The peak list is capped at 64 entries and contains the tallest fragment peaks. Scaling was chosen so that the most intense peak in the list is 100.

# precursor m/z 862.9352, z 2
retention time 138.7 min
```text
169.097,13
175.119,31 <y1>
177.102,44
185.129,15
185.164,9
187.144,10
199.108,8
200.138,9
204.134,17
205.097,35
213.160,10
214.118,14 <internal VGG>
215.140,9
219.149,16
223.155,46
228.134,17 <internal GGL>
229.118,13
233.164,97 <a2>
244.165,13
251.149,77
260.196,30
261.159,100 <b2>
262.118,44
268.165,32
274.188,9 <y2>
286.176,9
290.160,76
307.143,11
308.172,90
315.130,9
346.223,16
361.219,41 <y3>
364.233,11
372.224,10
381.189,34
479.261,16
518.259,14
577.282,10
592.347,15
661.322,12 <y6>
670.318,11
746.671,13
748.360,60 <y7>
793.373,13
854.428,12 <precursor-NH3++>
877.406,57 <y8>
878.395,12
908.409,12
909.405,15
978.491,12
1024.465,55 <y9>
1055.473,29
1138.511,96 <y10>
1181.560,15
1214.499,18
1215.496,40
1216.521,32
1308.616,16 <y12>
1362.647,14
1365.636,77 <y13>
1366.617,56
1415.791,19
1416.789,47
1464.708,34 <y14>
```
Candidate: IFVGGLNFESGQDSVR, 0.99
Elemental formula: C76H117N21O25; Error: +1.7 ppm; Share of listed intensity explained: 39%; Bond coverage: 11 of 15; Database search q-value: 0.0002

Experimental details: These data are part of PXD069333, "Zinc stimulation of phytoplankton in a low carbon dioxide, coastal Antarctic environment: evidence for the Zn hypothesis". Sample details: organism: marine phytoplankton community (marine metagenome); material: seawater particulate biomass on GFF filter; setting: coastal Antarctic surface ocean, shipboard incubation. Digestion was done with trypsin. What were the spectra measured on? Orbitrap Fusion.